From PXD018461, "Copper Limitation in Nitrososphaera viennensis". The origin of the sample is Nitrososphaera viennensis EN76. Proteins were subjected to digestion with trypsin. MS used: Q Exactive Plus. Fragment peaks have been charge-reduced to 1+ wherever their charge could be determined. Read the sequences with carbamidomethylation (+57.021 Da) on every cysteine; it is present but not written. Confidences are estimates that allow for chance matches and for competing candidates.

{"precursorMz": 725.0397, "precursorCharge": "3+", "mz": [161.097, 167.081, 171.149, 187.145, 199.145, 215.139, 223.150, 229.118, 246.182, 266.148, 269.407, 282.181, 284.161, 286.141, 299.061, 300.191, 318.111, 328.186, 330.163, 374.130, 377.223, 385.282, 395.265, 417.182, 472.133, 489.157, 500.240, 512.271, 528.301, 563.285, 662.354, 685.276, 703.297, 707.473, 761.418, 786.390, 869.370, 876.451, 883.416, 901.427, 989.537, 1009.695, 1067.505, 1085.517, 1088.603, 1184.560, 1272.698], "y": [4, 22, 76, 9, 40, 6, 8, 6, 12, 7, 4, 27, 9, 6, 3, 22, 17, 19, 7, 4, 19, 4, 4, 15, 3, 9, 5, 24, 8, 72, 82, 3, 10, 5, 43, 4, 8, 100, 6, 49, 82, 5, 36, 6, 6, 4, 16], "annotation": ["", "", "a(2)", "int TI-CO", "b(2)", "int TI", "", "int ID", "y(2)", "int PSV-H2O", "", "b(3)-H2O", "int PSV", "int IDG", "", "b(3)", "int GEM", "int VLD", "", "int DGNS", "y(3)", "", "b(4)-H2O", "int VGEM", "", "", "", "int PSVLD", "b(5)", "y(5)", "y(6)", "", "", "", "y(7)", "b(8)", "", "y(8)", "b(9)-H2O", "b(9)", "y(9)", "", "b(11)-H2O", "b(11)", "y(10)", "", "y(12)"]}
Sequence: VVTIDGNSDPSVLDVVGEMVK
Match probability: 0.99
Other possibilities: n/a
Chemical formula: C93H157N23O34S | Monoisotopic mass: 2172.0984 Da | Error: -0.5 ppm | Matched intensity: 89% | Cleavages seen: 13 of 20 | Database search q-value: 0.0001 | Protein: CBS domain-containing protein (NVIE_003940, A0A060HMZ3) | Organism: Nitrososphaera viennensis | Residues whose order the peaks leave open: I4-D5, G6-S8, P10-S11, G17-E18, V20-K21